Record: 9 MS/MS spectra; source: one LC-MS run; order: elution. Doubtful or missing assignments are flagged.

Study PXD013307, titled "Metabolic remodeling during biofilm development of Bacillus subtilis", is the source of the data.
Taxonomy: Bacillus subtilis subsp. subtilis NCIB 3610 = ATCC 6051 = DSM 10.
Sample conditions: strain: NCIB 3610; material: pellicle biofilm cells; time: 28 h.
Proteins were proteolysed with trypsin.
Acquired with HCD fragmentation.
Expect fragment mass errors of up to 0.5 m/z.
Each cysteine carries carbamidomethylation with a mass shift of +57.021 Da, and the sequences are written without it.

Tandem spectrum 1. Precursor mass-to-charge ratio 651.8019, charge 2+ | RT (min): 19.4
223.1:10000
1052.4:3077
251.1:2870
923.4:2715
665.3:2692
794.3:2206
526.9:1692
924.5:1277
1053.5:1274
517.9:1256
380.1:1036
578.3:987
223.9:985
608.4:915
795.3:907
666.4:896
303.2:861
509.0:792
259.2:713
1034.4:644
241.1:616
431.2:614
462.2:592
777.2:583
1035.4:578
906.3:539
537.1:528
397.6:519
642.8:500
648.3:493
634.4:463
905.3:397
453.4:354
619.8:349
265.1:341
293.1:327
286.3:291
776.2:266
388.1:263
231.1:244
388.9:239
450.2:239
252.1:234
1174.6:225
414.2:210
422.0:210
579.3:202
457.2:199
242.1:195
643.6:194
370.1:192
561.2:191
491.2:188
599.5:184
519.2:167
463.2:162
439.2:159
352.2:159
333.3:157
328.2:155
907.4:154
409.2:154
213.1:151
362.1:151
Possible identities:
#1 SYEEESFQRK (0.99)
Modified residues: none | Formula: C56H83N15O21 | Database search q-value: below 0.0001 | Source protein: Major intracellular serine protease (isp, P11018) | Precursor neutral mass: 1301.589 Da
Marked peaks: 223.1 (a2), 251.1 (b2), 303.2 (y2), 362.1 (b3-H2O), 380.1 (b3), 397.6 (y6++), 414.2 (y3-NH3), 431.2 (y3), 462.2 (y7++), 509.0 (b4), 517.9 (y8-H2O++), 526.9 (y8++), 578.3 (y4), 579.3 (y4 isotope), 608.4 (y9++), 642.8 (p-H2O++), 648.3 (y5-NH3), 665.3 (y5), 666.4 (y5 isotope), 794.3 (y6), 795.3 (y6 isotope), 906.3 (y7-NH3), 907.4 (y7-NH3 isotope), 923.4 (y7), 924.5 (y7 isotope), 1034.4 (y8-H2O), 1052.4 (y8), 1053.5 (y8 isotope)

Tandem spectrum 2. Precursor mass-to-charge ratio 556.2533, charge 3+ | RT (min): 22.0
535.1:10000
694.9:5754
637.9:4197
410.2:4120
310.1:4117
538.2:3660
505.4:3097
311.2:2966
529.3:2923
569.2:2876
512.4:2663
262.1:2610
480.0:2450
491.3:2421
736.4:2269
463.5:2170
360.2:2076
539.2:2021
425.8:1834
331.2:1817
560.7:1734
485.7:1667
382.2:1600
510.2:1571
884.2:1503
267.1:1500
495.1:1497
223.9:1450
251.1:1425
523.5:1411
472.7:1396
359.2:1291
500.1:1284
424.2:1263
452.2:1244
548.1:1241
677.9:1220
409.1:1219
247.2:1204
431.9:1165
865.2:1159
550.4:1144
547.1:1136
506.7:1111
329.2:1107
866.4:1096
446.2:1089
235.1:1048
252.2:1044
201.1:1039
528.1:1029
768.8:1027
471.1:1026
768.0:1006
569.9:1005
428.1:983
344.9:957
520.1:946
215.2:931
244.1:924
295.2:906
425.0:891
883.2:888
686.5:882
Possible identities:
#1 MM(ox)NHQFSSLERDR (0.80)
#2 M(ox)MNHQFSSLERDR (0.15)
The fragments leave the site open.
Source protein: Aerobic glycerol-3-phosphate dehydrogenase (glpD, P18158) | Precursor neutral mass: 1665.738 Da
Marked peaks (best match): 251.1 (a2), 431.9 (y7++), 446.2 (y3), 505.4 (y8++), 538.2 (b9-H2O++ or b9-NH3++), 550.4 (p-H2O+++), 569.2 (y9++), 637.9 (y10++), 694.9 (y11++)

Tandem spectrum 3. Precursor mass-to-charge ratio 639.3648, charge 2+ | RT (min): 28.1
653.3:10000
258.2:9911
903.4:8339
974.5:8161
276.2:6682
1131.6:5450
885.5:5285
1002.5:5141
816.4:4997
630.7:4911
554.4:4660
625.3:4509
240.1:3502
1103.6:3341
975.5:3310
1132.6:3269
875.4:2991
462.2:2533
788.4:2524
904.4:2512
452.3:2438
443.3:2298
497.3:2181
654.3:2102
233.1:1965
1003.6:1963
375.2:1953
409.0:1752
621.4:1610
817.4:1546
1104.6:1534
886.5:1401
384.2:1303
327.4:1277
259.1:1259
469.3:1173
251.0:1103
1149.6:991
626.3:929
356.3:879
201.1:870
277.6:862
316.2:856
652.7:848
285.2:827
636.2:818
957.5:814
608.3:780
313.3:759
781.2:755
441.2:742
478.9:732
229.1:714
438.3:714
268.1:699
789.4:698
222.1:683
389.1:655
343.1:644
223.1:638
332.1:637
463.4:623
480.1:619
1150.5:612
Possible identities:
#1 RQVIGVYSVEK (0.99)
Modified residues: none | Formula: C57H96N16O17 | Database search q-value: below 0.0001 | Source protein: Anthranilate phosphoribosyltransferase (trpD, P03947) | Precursor neutral mass: 1276.715 Da
Marked peaks: 258.2 (y2-H2O), 268.1 (b2-NH3), 276.2 (y2), 285.2 (b2), 313.3 (y5++), 327.4 (b6++), 356.3 (a3), 375.2 (y3), 384.2 (b3), 409.0 (b7++), 452.3 (b8++), 462.2 (y4), 463.4 (y4 isotope), 469.3 (a4), 480.1 (b4-NH3), 497.3 (b4), 554.4 (b5), 608.3 (y5-NH3), 625.3 (y5), 626.3 (y5 isotope), 630.7 (p-H2O++), 653.3 (b6), 654.3 (b6 isotope), 788.4 (a7), 816.4 (b7), 817.4 (b7 isotope), 885.5 (b8-H2O), 886.5 (b8-H2O isotope), 903.4 (b8), 904.4 (b8 isotope), 1002.5 (b9), 1003.6 (b9 isotope), 1131.6 (b10), 1132.6 (b10 isotope)

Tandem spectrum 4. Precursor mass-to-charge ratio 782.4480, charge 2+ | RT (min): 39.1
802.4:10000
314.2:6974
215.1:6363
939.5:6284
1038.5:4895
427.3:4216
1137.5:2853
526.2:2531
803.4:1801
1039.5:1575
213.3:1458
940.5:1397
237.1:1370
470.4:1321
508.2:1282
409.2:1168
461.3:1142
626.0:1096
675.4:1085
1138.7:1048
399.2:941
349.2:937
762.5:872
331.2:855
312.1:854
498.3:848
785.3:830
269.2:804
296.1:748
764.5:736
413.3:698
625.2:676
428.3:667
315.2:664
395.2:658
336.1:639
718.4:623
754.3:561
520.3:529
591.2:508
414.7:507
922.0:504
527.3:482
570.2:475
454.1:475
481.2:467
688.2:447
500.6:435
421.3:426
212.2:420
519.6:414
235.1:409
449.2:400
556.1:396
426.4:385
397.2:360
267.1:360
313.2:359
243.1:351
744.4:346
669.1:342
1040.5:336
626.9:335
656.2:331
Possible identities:
#1 TLVLVVHPNIESSR (0.99)
Modified residues: none | Formula: C69H118N20O21 | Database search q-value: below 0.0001 | Source protein: Uncharacterized NAD(P)H oxidoreductase YdeQ (ydeQ, P96674) | Precursor neutral mass: 1562.881 Da
Marked peaks: 215.1 (b2), 296.1 (b3-H2O), 314.2 (b3), 331.2 (y3-H2O), 349.2 (y3), 399.2 (a4), 409.2 (b4-H2O), 427.3 (b4), 428.3 (b4 isotope), 461.3 (y8-H2O++ or y4-NH3), 470.4 (y8++), 498.3 (a5), 508.2 (b5-H2O), 526.2 (b5), 527.3 (b5 isotope), 591.2 (y5), 626.0 (y11++), 675.4 (y12++), 762.5 (b7), 785.3 (y7-NH3), 802.4 (y7), 803.4 (y7 isotope), 939.5 (y8), 940.5 (y8 isotope), 1038.5 (y9), 1039.5 (y9 isotope), 1137.5 (y10), 1138.7 (y10 isotope)

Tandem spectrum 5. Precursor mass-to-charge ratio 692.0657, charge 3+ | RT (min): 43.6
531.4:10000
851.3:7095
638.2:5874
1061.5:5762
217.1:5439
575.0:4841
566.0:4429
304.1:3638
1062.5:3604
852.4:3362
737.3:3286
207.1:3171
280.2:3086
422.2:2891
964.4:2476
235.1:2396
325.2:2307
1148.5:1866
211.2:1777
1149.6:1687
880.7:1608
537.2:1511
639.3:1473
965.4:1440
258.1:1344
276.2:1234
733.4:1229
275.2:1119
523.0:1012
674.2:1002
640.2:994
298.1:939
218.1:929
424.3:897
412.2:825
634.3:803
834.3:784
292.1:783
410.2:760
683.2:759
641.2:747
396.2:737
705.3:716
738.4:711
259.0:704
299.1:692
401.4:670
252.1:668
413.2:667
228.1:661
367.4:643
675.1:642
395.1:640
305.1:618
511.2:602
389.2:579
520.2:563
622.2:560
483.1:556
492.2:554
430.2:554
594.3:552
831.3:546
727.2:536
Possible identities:
#1 IPRPAVVFVENGEAHLVVK (0.90)
Modified residues: none | Formula: C96H156N26O25 | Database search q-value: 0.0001 | Source protein: Diaminopimelate decarboxylase (lysA, P23630) | Precursor neutral mass: 2073.175 Da
Marked peaks: 211.2 (b2), 228.1 (y2-H2O), 298.1 (y5++), 622.2 (y17+++), 634.3 (b6), 733.4 (b7), 880.7 (b8), 964.4 (b18++)

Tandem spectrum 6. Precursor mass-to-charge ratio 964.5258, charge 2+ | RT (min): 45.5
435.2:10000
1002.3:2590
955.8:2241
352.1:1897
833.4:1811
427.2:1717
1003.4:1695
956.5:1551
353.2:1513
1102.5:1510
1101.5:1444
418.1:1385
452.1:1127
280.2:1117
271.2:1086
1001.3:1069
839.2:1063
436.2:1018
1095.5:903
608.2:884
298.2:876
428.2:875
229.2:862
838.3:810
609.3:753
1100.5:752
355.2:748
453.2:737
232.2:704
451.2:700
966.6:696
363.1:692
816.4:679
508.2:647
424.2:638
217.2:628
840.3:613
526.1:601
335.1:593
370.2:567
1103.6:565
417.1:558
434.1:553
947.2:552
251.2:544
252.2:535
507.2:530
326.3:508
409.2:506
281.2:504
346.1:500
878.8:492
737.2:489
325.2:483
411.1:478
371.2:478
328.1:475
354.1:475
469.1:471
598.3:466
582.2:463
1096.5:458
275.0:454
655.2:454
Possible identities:
#1 RYDPSYSLIPPHLTLR (0.60)
Precursor neutral mass: 1927.037 Da
Marked peaks: 271.2 (y2-NH3), 417.1 (b3-H2O), 418.1 (b3-NH3), 435.2 (b3), 436.2 (b3 isotope), 816.4 (y7-NH3), 833.4 (y7), 955.8 (p-H2O++), 1095.5 (b9), 1096.5 (b9 isotope)

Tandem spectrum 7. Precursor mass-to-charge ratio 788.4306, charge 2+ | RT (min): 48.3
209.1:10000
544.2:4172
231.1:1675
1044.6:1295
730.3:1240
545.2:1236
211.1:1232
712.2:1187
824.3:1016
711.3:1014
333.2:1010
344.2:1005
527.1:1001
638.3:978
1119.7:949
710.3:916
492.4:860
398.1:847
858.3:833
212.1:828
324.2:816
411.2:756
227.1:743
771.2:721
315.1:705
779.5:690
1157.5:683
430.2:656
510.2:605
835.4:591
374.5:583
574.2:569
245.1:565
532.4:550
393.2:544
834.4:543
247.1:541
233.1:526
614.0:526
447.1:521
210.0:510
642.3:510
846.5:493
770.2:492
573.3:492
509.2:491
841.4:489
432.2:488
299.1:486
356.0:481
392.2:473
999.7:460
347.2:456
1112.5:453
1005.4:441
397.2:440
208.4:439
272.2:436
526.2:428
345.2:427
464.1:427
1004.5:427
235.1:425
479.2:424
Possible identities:
#1 HAPIISVQWPNWK (0.90)
Modified residues: none | Formula: C76H110N20O17 | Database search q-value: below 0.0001 | Source protein: Polyketide synthase PksJ (pksJ, P40806) | Precursor neutral mass: 1574.847 Da
Marked peaks: 209.1 (b2), 315.1 (y2-H2O), 333.2 (y2), 447.1 (y3), 479.2 (y7++), 526.2 (y4-H2O), 527.1 (y4-NH3), 532.4 (b5), 544.2 (y4), 545.2 (y4 isotope), 712.2 (y5-H2O), 730.3 (y5), 779.5 (p-H2O++), 841.4 (y6-NH3), 846.5 (b8), 858.3 (y6), 1004.5 (a9), 1044.6 (y8), 1112.5 (b10-NH3), 1157.5 (y9)

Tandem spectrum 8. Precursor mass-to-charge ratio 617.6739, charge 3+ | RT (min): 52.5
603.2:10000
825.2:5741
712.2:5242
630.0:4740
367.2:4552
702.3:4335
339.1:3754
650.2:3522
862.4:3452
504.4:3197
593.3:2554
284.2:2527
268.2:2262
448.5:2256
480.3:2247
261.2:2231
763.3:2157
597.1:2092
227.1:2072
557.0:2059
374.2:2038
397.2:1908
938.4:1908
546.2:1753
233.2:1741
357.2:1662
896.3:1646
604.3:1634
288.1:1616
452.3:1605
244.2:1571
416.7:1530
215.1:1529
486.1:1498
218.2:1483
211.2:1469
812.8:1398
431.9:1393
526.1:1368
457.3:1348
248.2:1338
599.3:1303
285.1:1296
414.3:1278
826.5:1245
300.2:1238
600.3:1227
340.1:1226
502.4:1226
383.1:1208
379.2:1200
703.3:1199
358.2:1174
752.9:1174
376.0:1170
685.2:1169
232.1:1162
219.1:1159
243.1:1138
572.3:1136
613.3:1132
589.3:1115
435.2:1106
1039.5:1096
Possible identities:
#1 LLPIGVPGELCVGGDGVAK (0.90)
Modified residues: only the fixed ones | Formula: C82H139N21O25S | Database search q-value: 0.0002 | Source protein: Plipastatin synthase subunit E (ppsE, O31827) | Precursor neutral mass: 1850.000 Da
Marked peaks: 218.2 (y2), 227.1 (b2), 374.2 (y4), 431.9 (y9++), 546.2 (y6), 593.3 (b6), 603.2 (y7), 604.3 (y7 isotope), 630.0 (y13++), 702.3 (y8), 703.3 (y8 isotope), 812.8 (y17++), 862.4 (y9)

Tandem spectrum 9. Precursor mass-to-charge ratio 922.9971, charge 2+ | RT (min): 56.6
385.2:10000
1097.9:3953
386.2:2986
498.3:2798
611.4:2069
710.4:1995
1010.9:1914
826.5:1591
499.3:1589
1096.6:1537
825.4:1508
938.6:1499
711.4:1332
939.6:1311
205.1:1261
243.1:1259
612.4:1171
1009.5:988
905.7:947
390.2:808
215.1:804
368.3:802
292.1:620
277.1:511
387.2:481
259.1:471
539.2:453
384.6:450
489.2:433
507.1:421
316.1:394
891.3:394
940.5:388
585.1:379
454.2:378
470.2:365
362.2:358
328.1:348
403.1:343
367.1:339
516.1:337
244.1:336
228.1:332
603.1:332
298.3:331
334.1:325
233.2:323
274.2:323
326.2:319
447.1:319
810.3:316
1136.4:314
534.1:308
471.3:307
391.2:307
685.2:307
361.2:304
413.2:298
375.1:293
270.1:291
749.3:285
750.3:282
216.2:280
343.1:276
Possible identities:
#1 LEM(ox)GSSQSALDVLLPLR (0.99)
Modified residues: oxidation on M3 | Formula: C79H137N21O27S | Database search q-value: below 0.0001 | Source protein: Dimodular nonribosomal peptide synthase (dhbF, P45745) | Precursor neutral mass: 1843.980 Da
Marked peaks: 215.1 (a2), 243.1 (b2), 270.1 (y2-H2O), 362.2 (a3), 367.1 (y3-H2O), 385.2 (y3), 386.2 (y3 isotope), 390.2 (b3), 391.2 (b3 isotope), 447.1 (b4), 498.3 (y4), 516.1 (b5-H2O), 534.1 (b5), 603.1 (b6-H2O), 611.4 (y5), 710.4 (y6), 749.3 (b7), 825.4 (y7), 938.6 (y8), 1009.5 (y9), 1096.6 (y10)